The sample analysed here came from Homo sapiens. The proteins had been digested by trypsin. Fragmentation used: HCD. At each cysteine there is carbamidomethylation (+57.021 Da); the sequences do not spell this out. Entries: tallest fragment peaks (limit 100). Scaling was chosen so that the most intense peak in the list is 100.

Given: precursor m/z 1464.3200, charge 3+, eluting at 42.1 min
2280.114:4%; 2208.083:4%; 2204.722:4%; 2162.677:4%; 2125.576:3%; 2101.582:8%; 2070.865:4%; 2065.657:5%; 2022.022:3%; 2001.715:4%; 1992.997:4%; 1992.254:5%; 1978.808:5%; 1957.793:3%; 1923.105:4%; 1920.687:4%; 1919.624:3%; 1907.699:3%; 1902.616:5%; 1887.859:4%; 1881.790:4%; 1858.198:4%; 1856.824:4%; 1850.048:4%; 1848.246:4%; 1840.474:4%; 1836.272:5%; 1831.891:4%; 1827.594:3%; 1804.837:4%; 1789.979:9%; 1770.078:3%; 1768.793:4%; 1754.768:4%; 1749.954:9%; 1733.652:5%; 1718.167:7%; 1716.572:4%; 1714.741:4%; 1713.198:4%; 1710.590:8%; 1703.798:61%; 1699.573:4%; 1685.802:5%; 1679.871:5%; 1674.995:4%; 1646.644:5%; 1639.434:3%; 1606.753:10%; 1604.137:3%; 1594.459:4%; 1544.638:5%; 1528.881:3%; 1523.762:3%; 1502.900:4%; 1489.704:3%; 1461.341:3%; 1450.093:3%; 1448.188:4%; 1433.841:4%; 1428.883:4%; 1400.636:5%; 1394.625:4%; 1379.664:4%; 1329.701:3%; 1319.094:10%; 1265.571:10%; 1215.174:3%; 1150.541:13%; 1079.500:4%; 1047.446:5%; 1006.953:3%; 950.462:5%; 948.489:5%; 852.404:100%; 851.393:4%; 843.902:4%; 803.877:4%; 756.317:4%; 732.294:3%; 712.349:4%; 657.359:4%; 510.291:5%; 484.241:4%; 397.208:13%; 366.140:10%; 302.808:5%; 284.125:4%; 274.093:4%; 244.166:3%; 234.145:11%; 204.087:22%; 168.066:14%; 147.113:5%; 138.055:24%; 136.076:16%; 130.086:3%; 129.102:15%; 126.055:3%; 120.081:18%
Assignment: GFYPSDIAVEWESSGQ(+0.98)PENNYNTTPPMLDSDGSFFLYSK - about even; alternatively GFYPSDIAVEWESSGQPENNYNTTPPMLDSDGSFFLYSK selected as M+1 - about even
Taxon: Homo sapiens
Explained peaks, taking the likeliest candidate:
* 120.081 = F immonium
* 129.102 = y1-H2O
* 130.086 = y1-NH3
* 136.076 = Y immonium
* 147.113 = y1
* 234.145 = y2
* 284.125 = int(GQ(+0.98)P)
* 397.208 = y3
* 484.241 = int(PSDIA)
* 510.291 = y4
* 657.359 = y5
* 732.294 = int(PENNYN)
* 803.877 = y14++
* 851.393 = b8
* 852.404 = y15++
* 948.489 = y8
* 950.462 = b9
* 1079.500 = b10
* 1150.541 = y10
* 1319.094 = y23++
* 1394.625 = b12
* 1606.753 = y14
* 1685.802 = y15-H2O
* 1703.798 = y15
* 1754.768 = b16
* 1804.837 = y16